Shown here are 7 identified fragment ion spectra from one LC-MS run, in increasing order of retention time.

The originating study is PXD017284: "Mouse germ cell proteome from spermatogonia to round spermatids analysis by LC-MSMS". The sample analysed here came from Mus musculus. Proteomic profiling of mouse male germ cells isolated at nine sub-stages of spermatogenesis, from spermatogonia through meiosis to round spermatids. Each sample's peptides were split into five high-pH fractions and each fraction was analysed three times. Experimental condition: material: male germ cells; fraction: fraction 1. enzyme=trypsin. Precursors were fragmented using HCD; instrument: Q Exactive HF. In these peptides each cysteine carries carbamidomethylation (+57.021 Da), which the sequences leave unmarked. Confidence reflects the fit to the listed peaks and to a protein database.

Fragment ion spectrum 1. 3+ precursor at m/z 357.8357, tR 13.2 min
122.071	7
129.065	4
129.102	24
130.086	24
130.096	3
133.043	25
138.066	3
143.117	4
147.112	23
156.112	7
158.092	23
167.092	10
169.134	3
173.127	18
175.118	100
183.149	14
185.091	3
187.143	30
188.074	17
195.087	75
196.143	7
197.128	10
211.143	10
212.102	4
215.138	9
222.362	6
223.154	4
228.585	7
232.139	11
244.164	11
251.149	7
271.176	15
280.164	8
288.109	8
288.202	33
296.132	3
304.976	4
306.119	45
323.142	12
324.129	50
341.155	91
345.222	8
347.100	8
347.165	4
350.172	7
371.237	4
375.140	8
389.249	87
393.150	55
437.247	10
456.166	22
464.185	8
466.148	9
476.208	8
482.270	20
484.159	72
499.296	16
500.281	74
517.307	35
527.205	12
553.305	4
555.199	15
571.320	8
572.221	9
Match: HGECAQTIR [firm]
Modifications: only the fixed ones
Mass error: -6.9 ppm
Neutral mass: 1070.485 Da
Assigned peaks:
122.071	7	unassigned
129.065	4	unassigned
129.102	24	unassigned
130.086	24	unassigned
130.096	3	unassigned
133.043	25	imm. C(cam)
138.066	3	unassigned
143.117	4	unassigned
147.112	23	unassigned
156.112	7	unassigned
158.092	23	y1-17
167.092	10	a2
169.134	3	unassigned
173.127	18	unassigned
175.118	100	y1
183.149	14	unassigned
185.091	3	unassigned
187.143	30	internal TI-28
188.074	17	unassigned
195.087	75	b2
196.143	7	unassigned
197.128	10	internal TI-18
211.143	10	unassigned
212.102	4	unassigned
215.138	9	internal TI
222.362	6	unassigned
223.154	4	unassigned
228.585	7	unassigned
232.139	11	unassigned
244.164	11	unassigned
251.149	7	unassigned
271.176	15	y2-17
280.164	8	unassigned
288.109	8	unassigned
288.202	33	y2
296.132	3	a3
304.976	4	unassigned
306.119	45	b3-18
323.142	12	unassigned
324.129	50	b3
341.155	91	unassigned
345.222	8	unassigned
347.100	8	internal GEC
347.165	4	unassigned
350.172	7	unassigned
371.237	4	y3-18
375.140	8	unassigned
389.249	87	y3
393.150	55	unassigned
437.247	10	unassigned
456.166	22	a4
464.185	8	unassigned
466.148	9	b4-18
476.208	8	unassigned
482.270	20	unassigned
484.159	72	b4
499.296	16	y4-18
500.281	74	y4-17
517.307	35	y4
527.205	12	a5
553.305	4	unassigned
555.199	15	b5
571.320	8	y5-17
572.221	9	unassigned

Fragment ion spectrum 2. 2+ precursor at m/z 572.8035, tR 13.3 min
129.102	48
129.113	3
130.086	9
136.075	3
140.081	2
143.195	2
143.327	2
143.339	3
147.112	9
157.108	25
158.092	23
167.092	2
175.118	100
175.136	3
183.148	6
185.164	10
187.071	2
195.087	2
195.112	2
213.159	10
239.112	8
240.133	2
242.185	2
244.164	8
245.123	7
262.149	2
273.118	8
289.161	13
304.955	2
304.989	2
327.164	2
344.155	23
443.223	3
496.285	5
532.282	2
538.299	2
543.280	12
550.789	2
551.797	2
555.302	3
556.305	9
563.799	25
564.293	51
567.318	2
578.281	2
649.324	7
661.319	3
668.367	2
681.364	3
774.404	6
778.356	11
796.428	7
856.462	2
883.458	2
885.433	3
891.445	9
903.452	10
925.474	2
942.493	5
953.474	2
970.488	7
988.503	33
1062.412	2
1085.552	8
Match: RPLEATQSSR [firm]
Modifications: none
Mass error: -6.3 ppm
Neutral mass: 1143.592 Da
Assigned peaks:
129.102	48	unassigned
129.113	3	a1
130.086	9	unassigned
136.075	3	unassigned
140.081	2	unassigned
143.195	2	unassigned
143.327	2	unassigned
143.339	3	unassigned
147.112	9	unassigned
157.108	25	y1-18
158.092	23	y1-17
167.092	2	unassigned
175.118	100	y1
175.136	3	unassigned
183.148	6	unassigned
185.164	10	unassigned
187.071	2	unassigned
195.087	2	unassigned
195.112	2	unassigned
213.159	10	unassigned
239.112	8	unassigned
240.133	2	unassigned
242.185	2	unassigned
244.164	8	unassigned
245.123	7	y2-17
262.149	2	y2
273.118	8	unassigned
289.161	13	unassigned
304.955	2	unassigned
304.989	2	unassigned
327.164	2	unassigned
344.155	23	unassigned
443.223	3	unassigned
496.285	5	b4
532.282	2	unassigned
538.299	2	unassigned
543.280	12	unassigned
550.789	2	unassigned
551.797	2	unassigned
555.302	3	unassigned
556.305	9	unassigned
563.799	25	p-18^2+
564.293	51	p-17^2+
567.318	2	b5
578.281	2	y5
649.324	7	y6
661.319	3	unassigned
668.367	2	b6
681.364	3	unassigned
774.404	6	unassigned
778.356	11	y7
796.428	7	b7
856.462	2	unassigned
883.458	2	b8
885.433	3	unassigned
891.445	9	y8
903.452	10	unassigned
925.474	2	unassigned
942.493	5	a9
953.474	2	b9-17
970.488	7	b9
988.503	33	y9
1062.412	2	unassigned
1085.552	8	unassigned

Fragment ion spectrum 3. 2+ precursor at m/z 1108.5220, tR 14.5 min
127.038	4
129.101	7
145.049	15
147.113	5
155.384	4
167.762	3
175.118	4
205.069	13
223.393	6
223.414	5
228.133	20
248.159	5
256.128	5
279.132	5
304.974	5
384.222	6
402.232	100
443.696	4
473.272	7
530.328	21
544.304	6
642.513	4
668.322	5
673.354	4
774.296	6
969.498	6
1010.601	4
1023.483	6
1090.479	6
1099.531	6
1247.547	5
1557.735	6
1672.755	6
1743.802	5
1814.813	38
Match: VQQSSESSGNSRPQAEAAPGTK [good]
Modifications: none
Mass error: -7.7 ppm
Neutral mass: 2215.029 Da
Assigned peaks:
127.038	4	unassigned
129.101	7	y1-18
145.049	15	unassigned
147.113	5	y1
155.384	4	unassigned
167.762	3	unassigned
175.118	4	unassigned
205.069	13	unassigned
223.393	6	unassigned
223.414	5	unassigned
228.133	20	b2
248.159	5	y2
256.128	5	internal PGT
279.132	5	unassigned
304.974	5	unassigned
384.222	6	y4-18
402.232	100	y4
443.696	4	unassigned
473.272	7	y5
530.328	21	unassigned
544.304	6	y6
642.513	4	unassigned
668.322	5	unassigned
673.354	4	y7
774.296	6	unassigned
969.498	6	y10
1010.601	4	unassigned
1023.483	6	unassigned
1090.479	6	unassigned
1099.531	6	p-18^2+
1247.547	5	b12
1557.735	6	y16
1672.755	6	b16
1743.802	5	b17
1814.813	38	b18

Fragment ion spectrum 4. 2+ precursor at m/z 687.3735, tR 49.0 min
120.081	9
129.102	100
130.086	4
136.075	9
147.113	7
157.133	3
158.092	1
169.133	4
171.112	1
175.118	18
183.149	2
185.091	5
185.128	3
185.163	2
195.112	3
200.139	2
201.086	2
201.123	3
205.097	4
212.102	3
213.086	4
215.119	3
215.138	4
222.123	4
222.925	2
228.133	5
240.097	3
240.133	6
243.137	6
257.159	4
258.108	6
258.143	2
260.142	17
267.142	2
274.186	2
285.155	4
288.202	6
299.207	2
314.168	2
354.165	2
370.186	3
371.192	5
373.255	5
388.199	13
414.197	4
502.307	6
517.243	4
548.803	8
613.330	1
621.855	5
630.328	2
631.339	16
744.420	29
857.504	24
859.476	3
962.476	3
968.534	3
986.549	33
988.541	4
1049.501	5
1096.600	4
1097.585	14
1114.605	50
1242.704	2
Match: MKQEILEEVVR [firm]
Modifications: none
Mass error: -4.4 ppm
Neutral mass: 1372.732 Da
Assigned peaks:
120.081	9	unassigned
129.102	100	unassigned
130.086	4	unassigned
136.075	9	unassigned
147.113	7	unassigned
157.133	3	unassigned
158.092	1	y1-17
169.133	4	unassigned
171.112	1	unassigned
175.118	18	y1
183.149	2	unassigned
185.091	5	unassigned
185.128	3	unassigned
185.163	2	unassigned
195.112	3	unassigned
200.139	2	unassigned
201.086	2	unassigned
201.123	3	unassigned
205.097	4	unassigned
212.102	3	unassigned
213.086	4	unassigned
215.119	3	unassigned
215.138	4	unassigned
222.123	4	unassigned
222.925	2	unassigned
228.133	5	unassigned
240.097	3	internal QE-18
240.133	6	unassigned
243.137	6	unassigned
257.159	4	y2-17
258.108	6	internal QE
258.143	2	unassigned
260.142	17	b2
267.142	2	unassigned
274.186	2	y2
285.155	4	unassigned
288.202	6	unassigned
299.207	2	unassigned
314.168	2	unassigned
354.165	2	unassigned
370.186	3	b3-18
371.192	5	internal QEI
373.255	5	y3
388.199	13	b3
414.197	4	unassigned
502.307	6	unassigned
517.243	4	b4
548.803	8	y9-18^2+
613.330	1	y5-18
621.855	5	y10^2+
630.328	2	b5
631.339	16	y5
744.420	29	y6
857.504	24	y7
859.476	3	unassigned
962.476	3	unassigned
968.534	3	y8-18
986.549	33	y8
988.541	4	unassigned
1049.501	5	unassigned
1096.600	4	y9-18
1097.585	14	y9-17
1114.605	50	y9
1242.704	2	y10

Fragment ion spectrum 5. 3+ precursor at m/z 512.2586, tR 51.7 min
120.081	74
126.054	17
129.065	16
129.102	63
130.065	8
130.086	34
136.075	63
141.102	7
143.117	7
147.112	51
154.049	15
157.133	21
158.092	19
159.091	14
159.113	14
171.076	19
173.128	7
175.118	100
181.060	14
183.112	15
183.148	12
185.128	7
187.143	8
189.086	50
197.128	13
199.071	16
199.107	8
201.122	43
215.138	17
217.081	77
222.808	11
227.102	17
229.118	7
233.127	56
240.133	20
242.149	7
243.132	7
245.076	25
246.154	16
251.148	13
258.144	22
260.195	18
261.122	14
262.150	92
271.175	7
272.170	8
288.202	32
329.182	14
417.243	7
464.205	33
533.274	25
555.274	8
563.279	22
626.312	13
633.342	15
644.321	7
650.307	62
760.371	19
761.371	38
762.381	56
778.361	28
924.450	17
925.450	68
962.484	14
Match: SEVGSLALQSVSDSR [firm]
Modifications: none
Mass error: -6.2 ppm
Neutral mass: 1533.754 Da
Assigned peaks:
120.081	74	unassigned
126.054	17	unassigned
129.065	16	unassigned
129.102	63	unassigned
130.065	8	unassigned
130.086	34	unassigned
136.075	63	unassigned
141.102	7	unassigned
143.117	7	unassigned
147.112	51	unassigned
154.049	15	unassigned
157.133	21	unassigned
158.092	19	y1-17
159.091	14	unassigned
159.113	14	unassigned
171.076	19	unassigned
173.128	7	unassigned
175.118	100	y1
181.060	14	unassigned
183.112	15	unassigned
183.148	12	unassigned
185.128	7	unassigned
187.143	8	unassigned
189.086	50	a2
197.128	13	unassigned
199.071	16	b2-18
199.107	8	unassigned
201.122	43	unassigned
215.138	17	unassigned
217.081	77	b2
222.808	11	unassigned
227.102	17	unassigned
229.118	7	unassigned
233.127	56	unassigned
240.133	20	internal GSL-18
242.149	7	unassigned
243.132	7	unassigned
245.076	25	unassigned
246.154	16	unassigned
251.148	13	unassigned
258.144	22	internal GSL
260.195	18	unassigned
261.122	14	unassigned
262.150	92	y2
271.175	7	unassigned
272.170	8	unassigned
288.202	32	unassigned
329.182	14	internal LQS
417.243	7	unassigned
464.205	33	y4
533.274	25	unassigned
555.274	8	b6-18
563.279	22	y5
626.312	13	b7-18
633.342	15	unassigned
644.321	7	b7
650.307	62	y6
760.371	19	unassigned
761.371	38	unassigned
762.381	56	unassigned
778.361	28	y7
924.450	17	unassigned
925.450	68	unassigned
962.484	14	y9

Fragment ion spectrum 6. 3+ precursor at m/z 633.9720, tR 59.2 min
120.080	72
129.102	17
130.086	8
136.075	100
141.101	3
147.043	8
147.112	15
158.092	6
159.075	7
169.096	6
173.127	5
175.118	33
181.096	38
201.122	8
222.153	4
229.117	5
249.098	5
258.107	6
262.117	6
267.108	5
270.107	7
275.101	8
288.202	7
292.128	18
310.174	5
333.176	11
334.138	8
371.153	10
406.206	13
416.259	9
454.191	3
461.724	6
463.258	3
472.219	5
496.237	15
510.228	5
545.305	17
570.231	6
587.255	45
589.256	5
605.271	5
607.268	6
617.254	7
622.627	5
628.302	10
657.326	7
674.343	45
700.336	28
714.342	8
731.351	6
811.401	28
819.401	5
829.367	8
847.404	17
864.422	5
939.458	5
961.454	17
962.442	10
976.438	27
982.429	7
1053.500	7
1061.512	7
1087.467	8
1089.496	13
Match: RWEDIFNQHEEQLR [firm]
Modifications: none
Mass error: -4.3 ppm
Neutral mass: 1898.894 Da
Assigned peaks:
120.080	72	imm. F
129.102	17	unassigned
130.086	8	unassigned
136.075	100	unassigned
141.101	3	unassigned
147.043	8	unassigned
147.112	15	unassigned
158.092	6	y1-17
159.075	7	unassigned
169.096	6	unassigned
173.127	5	unassigned
175.118	33	y1
181.096	38	unassigned
201.122	8	internal DI-28
222.153	4	unassigned
229.117	5	internal DI
249.098	5	internal HE-18
258.107	6	internal EQ
262.117	6	internal FN
267.108	5	internal HE
270.107	7	unassigned
275.101	8	unassigned
288.202	7	y2
292.128	18	unassigned
310.174	5	unassigned
333.176	11	unassigned
334.138	8	unassigned
371.153	10	unassigned
406.206	13	y6^2+
416.259	9	y3
454.191	3	unassigned
461.724	6	y7-17^2+
463.258	3	unassigned
472.219	5	b7-18^2+
496.237	15	unassigned
510.228	5	unassigned
545.305	17	y4
570.231	6	b4-17
587.255	45	b4
589.256	5	unassigned
605.271	5	b9-17^2+
607.268	6	unassigned
617.254	7	unassigned
622.627	5	unassigned
628.302	10	p-17^3+
657.326	7	y10^2+
674.343	45	y5
700.336	28	b5
714.342	8	unassigned
731.351	6	unassigned
811.401	28	y6
819.401	5	unassigned
829.367	8	unassigned
847.404	17	b6
864.422	5	unassigned
939.458	5	y7
961.454	17	b7
962.442	10	unassigned
976.438	27	unassigned
982.429	7	unassigned
1053.500	7	y8
1061.512	7	a8
1087.467	8	unassigned
1089.496	13	b8
Likely also present: YQFDAFYGEK (2+), giving 147.11 [y1], 292.13 [b2], 333.18 [y3], 496.24 [y4], 714.34 [y6], 829.37 [y7], 976.44 [y8]

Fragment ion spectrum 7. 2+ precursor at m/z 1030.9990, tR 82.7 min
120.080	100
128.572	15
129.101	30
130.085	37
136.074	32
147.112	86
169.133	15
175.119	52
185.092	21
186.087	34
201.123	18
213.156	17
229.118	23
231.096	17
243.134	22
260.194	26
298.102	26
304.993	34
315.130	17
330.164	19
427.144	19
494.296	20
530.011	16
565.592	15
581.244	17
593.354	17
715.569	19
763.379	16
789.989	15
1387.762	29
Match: ANEEDDPVIQEIDVYLAK [good]
Modifications: none
Mass error: -5.6 ppm
Neutral mass: 2059.983 Da
Assigned peaks:
120.080	100	unassigned
128.572	15	unassigned
129.101	30	y1-18
130.085	37	y1-17
136.074	32	imm. Y
147.112	86	y1
169.133	15	unassigned
175.119	52	unassigned
185.092	21	unassigned
186.087	34	b2
201.123	18	y2-17
213.156	17	internal VI
229.118	23	internal ID
231.096	17	unassigned
243.134	22	internal EI
260.194	26	unassigned
298.102	26	b3-17
304.993	34	unassigned
315.130	17	b3
330.164	19	unassigned
427.144	19	b4-17
494.296	20	y4
530.011	16	unassigned
565.592	15	unassigned
581.244	17	unassigned
593.354	17	y5
715.569	19	unassigned
763.379	16	unassigned
789.989	15	unassigned
1387.762	29	y12